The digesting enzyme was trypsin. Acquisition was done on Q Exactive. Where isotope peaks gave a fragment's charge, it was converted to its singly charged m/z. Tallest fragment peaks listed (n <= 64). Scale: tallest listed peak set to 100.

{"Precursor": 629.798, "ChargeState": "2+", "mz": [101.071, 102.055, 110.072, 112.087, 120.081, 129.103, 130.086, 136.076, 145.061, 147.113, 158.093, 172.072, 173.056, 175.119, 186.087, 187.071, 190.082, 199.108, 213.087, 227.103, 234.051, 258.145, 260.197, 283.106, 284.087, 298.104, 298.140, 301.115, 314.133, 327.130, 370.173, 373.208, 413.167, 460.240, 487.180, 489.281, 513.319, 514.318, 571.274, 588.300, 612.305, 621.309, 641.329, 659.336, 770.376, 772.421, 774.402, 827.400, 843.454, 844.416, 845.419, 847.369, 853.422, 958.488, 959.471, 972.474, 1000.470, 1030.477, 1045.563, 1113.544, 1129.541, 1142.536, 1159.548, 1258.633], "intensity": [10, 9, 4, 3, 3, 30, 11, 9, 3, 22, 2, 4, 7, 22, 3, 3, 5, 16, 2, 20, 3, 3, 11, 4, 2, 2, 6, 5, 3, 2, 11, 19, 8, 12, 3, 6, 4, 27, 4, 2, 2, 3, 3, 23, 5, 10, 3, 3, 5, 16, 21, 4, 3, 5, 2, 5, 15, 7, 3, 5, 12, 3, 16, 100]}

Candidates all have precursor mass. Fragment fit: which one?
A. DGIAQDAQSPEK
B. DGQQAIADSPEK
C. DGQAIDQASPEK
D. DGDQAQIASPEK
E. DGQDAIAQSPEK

E

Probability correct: 0.99
Ion assignments:
101.071 immonium Q
102.055 immonium E
129.103 y1-H2O
130.086 y1-NH3
145.061 a2
147.113 y1
173.056 b2
258.145 y2-H2O
283.106 b3-H2O
284.087 b3-NH3
301.115 b3
314.133 int(SPE)
373.208 y3
460.240 y4
487.180 b5
571.274 y5-NH3
588.300 y5
641.329 y6-H2O
659.336 y6
772.421 y7
843.454 y8
958.488 y9